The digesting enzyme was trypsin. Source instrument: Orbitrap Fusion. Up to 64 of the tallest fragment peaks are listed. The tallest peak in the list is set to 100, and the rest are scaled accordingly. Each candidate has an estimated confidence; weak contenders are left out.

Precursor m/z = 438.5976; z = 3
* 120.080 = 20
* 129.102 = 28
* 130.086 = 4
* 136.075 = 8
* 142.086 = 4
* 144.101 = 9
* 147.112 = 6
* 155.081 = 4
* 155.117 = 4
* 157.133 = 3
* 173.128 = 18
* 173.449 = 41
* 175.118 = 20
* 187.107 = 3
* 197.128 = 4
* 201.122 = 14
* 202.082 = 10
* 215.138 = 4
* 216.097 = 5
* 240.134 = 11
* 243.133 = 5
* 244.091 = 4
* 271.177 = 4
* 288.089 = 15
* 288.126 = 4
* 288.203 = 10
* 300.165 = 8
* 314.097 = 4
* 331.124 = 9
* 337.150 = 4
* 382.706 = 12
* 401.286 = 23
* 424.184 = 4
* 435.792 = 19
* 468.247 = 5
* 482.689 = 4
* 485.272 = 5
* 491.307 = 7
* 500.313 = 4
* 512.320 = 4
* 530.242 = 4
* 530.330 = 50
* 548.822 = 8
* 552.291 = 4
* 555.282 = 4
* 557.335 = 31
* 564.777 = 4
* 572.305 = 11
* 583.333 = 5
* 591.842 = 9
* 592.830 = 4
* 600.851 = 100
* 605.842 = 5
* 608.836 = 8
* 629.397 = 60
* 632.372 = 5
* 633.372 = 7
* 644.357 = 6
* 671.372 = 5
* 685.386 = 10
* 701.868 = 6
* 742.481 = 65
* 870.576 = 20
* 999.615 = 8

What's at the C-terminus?
Arginine, i.e. R.

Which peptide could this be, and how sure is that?
LSNEKLVEIIR (prob. 99%)

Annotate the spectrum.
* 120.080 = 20 unknown
* 129.102 = 28 unknown
* 130.086 = 4 unknown
* 136.075 = 8 unknown
* 142.086 = 4 unknown
* 144.101 = 9 unknown
* 147.112 = 6 unknown
* 155.081 = 4 unknown
* 155.117 = 4 unknown
* 157.133 = 3 unknown
* 173.128 = 18 a2
* 173.449 = 41 unknown
* 175.118 = 20 y1
* 187.107 = 3 unknown
* 197.128 = 4 unknown
* 201.122 = 14 b2
* 202.082 = 10 int. SN
* 215.138 = 4 int. EI-CO
* 216.097 = 5 int. NE-CO
* 240.134 = 11 unknown
* 243.133 = 5 int. EI
* 244.091 = 4 int. NE
* 271.177 = 4 y2-NH3
* 288.089 = 15 unknown
* 288.126 = 4 unknown
* 288.203 = 10 y2
* 300.165 = 8 unknown
* 314.097 = 4 unknown
* 331.124 = 9 int. SNE
* 337.150 = 4 unknown
* 382.706 = 12 unknown
* 401.286 = 23 y3
* 424.184 = 4 unknown
* 435.792 = 19 y7++
* 468.247 = 5 unknown
* 482.689 = 4 unknown
* 485.272 = 5 int. NEKL
* 491.307 = 7 y8-H2O++
* 500.313 = 4 y8++
* 512.320 = 4 y4-H2O
* 530.242 = 4 unknown
* 530.330 = 50 y4
* 548.822 = 8 y9-NH3++
* 552.291 = 4 unknown
* 555.282 = 4 b5-NH3
* 557.335 = 31 y9++
* 564.777 = 4 unknown
* 572.305 = 11 b5
* 583.333 = 5 unknown
* 591.842 = 9 y10-H2O++
* 592.830 = 4 unknown
* 600.851 = 100 y10++
* 605.842 = 5 unknown
* 608.836 = 8 unknown
* 629.397 = 60 y5
* 632.372 = 5 unknown
* 633.372 = 7 unknown
* 644.357 = 6 unknown
* 671.372 = 5 unknown
* 685.386 = 10 b6
* 701.868 = 6 unknown
* 742.481 = 65 y6
* 870.576 = 20 y7
* 999.615 = 8 y8